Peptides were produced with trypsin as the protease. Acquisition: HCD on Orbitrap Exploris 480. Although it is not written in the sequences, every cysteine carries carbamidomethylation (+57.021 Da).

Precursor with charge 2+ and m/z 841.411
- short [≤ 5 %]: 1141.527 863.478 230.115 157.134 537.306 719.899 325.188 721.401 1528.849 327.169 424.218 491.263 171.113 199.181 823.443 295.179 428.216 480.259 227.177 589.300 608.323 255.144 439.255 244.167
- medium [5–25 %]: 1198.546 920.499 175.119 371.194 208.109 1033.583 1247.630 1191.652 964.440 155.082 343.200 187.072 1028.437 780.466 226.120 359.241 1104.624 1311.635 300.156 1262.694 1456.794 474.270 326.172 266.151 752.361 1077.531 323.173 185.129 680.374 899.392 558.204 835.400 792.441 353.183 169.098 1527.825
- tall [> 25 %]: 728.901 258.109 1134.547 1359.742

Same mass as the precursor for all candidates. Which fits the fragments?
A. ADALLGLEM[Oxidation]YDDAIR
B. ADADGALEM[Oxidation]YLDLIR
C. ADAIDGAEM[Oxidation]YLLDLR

Selected: A, ADALLGLEM[Oxidation]YDDAIR. Matched ions (b and y): 13 for A, 3 for B and 5 for C.

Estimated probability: 99%
Fragment matches:
- y1, 175.119
- b2, 187.072
- a3, 230.115
- b3, 258.109
- internal-DAL, 300.156
- a4, 343.200
- b4-H2O, 353.183
- y3, 359.241
- b4, 371.194
- y4, 474.270
- y5, 589.300
- y6, 752.361
- y7-CH4SO, 835.400
- y7, 899.392
- y8-CH4SO, 964.440
- y8, 1028.437
- y9-CH4SO, 1077.531
- y10-CH4SO, 1134.547
- y9, 1141.527
- y10, 1198.546
- y11-CH4SO, 1247.630
- y11, 1311.635
Probably mixed in: GPAPPASALGAALQAAYR [z=2] - b2 155.082, b3 226.120, b4 323.173, y4 480.259, b6 491.263, y6 721.401, y7 792.441, y8 863.478, y9 920.499, y10 1033.583, y11 1104.624, y12 1191.652, y13 1262.694, y14 1359.742, y15 1456.794, y16 1527.825